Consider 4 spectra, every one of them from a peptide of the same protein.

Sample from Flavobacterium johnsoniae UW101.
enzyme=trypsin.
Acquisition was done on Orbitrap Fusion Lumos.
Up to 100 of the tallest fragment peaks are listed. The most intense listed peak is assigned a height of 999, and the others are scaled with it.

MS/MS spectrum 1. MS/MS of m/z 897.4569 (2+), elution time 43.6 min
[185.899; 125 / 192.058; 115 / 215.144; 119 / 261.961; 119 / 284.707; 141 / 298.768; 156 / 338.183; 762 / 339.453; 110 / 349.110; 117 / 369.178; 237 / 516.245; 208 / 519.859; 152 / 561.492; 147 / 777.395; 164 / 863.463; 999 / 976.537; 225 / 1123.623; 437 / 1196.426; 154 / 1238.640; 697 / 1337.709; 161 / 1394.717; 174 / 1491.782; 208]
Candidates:
* TSNPGVDFLPLTVDYR (prob. 99%)
Matched peaks: {"y2": 338.183, "y7": 863.463, "y8": 976.537, "y9": 1123.623, "y10": 1238.640, "y11": 1337.709, "y12": 1394.717, "y13": 1491.782, "int(PGVD)": 369.178, "int(PGVDF)": 516.245}

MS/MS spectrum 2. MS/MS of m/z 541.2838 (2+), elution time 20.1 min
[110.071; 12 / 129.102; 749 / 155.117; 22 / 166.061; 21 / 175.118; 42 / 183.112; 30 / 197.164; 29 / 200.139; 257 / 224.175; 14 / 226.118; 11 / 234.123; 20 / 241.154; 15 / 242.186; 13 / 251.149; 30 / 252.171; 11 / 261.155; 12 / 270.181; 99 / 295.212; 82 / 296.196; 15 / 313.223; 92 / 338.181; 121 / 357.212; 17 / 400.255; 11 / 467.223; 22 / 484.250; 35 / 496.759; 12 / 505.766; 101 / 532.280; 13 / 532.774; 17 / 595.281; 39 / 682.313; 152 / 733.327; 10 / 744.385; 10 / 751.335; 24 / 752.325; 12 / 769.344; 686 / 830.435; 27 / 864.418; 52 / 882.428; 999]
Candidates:
* AKLSSQEYR (prob. 99%)
Matched peaks: {"y1": 175.118, "y2": 338.181, "y3": 467.223, "y4": 595.281, "y5": 682.313, "y6": 769.344, "y7": 882.428, "y8²⁺": 505.766, "b2": 200.139, "b3": 313.223, "b4": 400.255, "b7": 744.385, "y6-H2O": 751.335, "y6-NH3": 752.325, "y7-H2O": 864.418, "y8-H2O²⁺": 496.759, "b2-NH3": 183.112, "b3-H2O": 295.212, "b3-NH3": 296.196, "precursor-H2O²⁺": 532.280, "precursor-NH3²⁺": 532.774, "int(KL)": 242.186}

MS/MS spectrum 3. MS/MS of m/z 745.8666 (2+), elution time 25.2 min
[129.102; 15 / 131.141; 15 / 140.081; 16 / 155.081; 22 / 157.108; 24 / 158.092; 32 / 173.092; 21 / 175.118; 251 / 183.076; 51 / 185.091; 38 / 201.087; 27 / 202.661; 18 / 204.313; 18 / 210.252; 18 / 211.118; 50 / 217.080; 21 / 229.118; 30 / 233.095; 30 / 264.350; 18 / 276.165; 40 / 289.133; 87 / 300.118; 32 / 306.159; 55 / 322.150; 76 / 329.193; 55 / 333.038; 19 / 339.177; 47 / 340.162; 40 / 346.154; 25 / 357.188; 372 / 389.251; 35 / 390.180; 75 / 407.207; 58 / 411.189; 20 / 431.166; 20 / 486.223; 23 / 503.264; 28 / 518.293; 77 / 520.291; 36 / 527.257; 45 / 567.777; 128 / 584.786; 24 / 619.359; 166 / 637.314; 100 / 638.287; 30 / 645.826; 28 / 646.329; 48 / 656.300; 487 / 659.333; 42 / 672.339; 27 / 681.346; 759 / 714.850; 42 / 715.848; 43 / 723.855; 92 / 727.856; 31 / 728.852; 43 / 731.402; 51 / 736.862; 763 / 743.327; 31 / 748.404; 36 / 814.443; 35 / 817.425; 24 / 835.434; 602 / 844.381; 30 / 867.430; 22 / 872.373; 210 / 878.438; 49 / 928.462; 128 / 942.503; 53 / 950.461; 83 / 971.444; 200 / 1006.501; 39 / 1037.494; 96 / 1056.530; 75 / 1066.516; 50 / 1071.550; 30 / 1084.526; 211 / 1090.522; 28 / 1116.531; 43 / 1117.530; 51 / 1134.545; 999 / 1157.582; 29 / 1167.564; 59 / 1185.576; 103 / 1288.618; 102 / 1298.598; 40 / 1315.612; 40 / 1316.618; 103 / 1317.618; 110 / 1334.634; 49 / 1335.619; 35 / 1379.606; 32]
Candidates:
* EARPSDSEVLTMR (prob. 99%)
Matched peaks: {"y1": 175.118, "y2": 306.159, "y3": 407.207, "y4": 520.291, "y5": 619.359, "y6": 748.404, "y7": 835.434, "y8": 950.461, "y9": 1037.494, "y10": 1134.545, "y10²⁺": 567.777, "y11²⁺": 645.826, "y12²⁺": 681.346, "b2": 201.087, "b3": 357.188, "b6": 656.300, "b7": 743.327, "b8": 872.373, "b9": 971.444, "b9²⁺": 486.223, "b10": 1084.526, "b11": 1185.576, "b12": 1316.618, "y1-H2O": 157.108, "y1-NH3": 158.092, "y2-NH3": 289.133, "y3-NH3": 390.180, "y4-NH3": 503.264, "y7-H2O": 817.425, "y10-H2O": 1116.531, "y11-NH3²⁺": 637.314, "y12-H2O²⁺": 672.339, "b2-H2O": 183.076, "b3-H2O": 339.177, "b3-NH3": 340.162, "b6-H2O": 638.287, "b10-H2O": 1066.516, "b11-H2O": 1167.564, "b12-H2O": 1298.598, "a2": 173.092, "a3": 329.193, "a8": 844.381, "a10": 1056.530, "a11": 1157.582, "a12": 1288.618, "precursor-H2O²⁺": 736.862, "int(PS)": 185.091, "int(SE)": 217.080, "int(EV)": 229.118, "int(TM)": 233.095, "int(PSD)": 300.118, "y10-H2O isotope": 1117.530, "b12 isotope": 1317.618}

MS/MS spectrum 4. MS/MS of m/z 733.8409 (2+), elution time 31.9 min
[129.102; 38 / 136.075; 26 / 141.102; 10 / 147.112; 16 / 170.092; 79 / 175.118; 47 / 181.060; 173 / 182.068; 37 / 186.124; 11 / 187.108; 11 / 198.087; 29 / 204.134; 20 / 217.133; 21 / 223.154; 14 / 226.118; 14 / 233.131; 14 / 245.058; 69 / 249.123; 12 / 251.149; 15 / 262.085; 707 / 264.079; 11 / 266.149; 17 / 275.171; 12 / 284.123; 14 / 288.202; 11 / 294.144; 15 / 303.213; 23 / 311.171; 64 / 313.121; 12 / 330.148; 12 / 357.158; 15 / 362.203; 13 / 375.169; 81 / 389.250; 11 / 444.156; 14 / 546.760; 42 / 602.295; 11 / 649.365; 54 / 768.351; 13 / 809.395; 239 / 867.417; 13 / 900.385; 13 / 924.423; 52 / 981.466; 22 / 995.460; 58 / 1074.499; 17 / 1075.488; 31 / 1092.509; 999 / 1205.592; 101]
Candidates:
* NM[Oxidation]IPADC[Carbamidomethyl]PYTIR (prob. 99%)
Matched peaks: {"y1": 175.118, "y2": 288.202, "y3": 389.250, "y5": 649.365, "y6": 809.395, "y7": 924.423, "y8": 995.460, "y9": 1092.509, "y9²⁺": 546.760, "y10": 1205.592, "b2": 262.085, "b3": 375.169, "y9-H2O": 1074.499, "y9-NH3": 1075.488, "b2-CH4SO": 198.087, "b2-NH3": 245.058, "b3-CH4SO": 311.171, "b3-H2O": 357.158, "int(PAD)": 284.123, "int(PADC[Carbamidomethyl])": 444.156, "immonium Y": 136.075}

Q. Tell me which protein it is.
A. Polyribonucleotide nucleotidyltransferase (pnp, A5FJZ1).

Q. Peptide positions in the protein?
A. TSNPGVDFLPLTVDYR (51-66), EARPSDSEVLTMR (83-95), AKLSSQEYR (226-234), NMIPADCPYTIR (420-431).

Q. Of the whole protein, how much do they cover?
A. covered=50; length=714 residues; coverage=7%